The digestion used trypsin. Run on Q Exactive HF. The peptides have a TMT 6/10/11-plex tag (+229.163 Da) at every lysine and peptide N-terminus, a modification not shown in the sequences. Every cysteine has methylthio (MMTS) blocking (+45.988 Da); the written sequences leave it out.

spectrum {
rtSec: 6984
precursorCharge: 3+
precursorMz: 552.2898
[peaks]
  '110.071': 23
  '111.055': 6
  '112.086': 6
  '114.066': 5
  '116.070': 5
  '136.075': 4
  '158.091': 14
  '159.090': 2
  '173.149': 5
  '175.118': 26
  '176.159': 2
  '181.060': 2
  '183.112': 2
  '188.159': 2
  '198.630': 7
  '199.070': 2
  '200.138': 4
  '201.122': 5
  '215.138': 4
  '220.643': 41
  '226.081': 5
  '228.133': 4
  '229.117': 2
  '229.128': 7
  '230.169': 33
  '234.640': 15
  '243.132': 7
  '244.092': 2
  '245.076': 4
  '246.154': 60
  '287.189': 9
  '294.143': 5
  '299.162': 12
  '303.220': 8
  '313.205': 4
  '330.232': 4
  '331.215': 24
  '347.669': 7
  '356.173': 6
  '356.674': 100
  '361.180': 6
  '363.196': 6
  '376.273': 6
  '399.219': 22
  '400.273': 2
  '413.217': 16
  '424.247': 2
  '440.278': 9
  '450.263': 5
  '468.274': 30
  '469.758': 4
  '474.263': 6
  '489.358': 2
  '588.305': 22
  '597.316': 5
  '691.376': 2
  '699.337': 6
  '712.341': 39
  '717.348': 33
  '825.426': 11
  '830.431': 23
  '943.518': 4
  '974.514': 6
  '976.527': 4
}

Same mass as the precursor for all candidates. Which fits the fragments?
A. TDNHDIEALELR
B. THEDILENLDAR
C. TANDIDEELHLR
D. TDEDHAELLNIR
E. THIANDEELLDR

The answer is THEDILENLDAR, option B.

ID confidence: 99%
Fragment annotation: 110.071 immonium H, 112.086 immonium R-NH3, 158.091 y_1-NH3, 175.118 y_1, 200.138 int(NL-CO), 201.122 int(DI-CO), 215.138 int(LE-CO), 226.081 int(EN-H2O), 228.133 int(NL), 229.117 int(DI), 229.128 y_2-NH3, 230.169 intact tag, 234.640 b_2++, 243.132 int(LE), 244.092 int(EN), 245.076 int(ED), 246.154 y_2, 299.162 b_3++, 303.220 a_1, 331.215 b_1, 347.669 b_4-H2O++, 356.674 b_4++, 361.180 y_3, 413.217 b_5++, 440.278 a_2, 450.263 b_2-H2O, 468.274 b_2, 469.758 b_6++, 474.263 y_4, 588.305 y_5, 597.316 b_3, 699.337 y_6-H2O, 712.341 b_4, 717.348 y_6, 825.426 b_5, 830.431 y_7, 943.518 y_8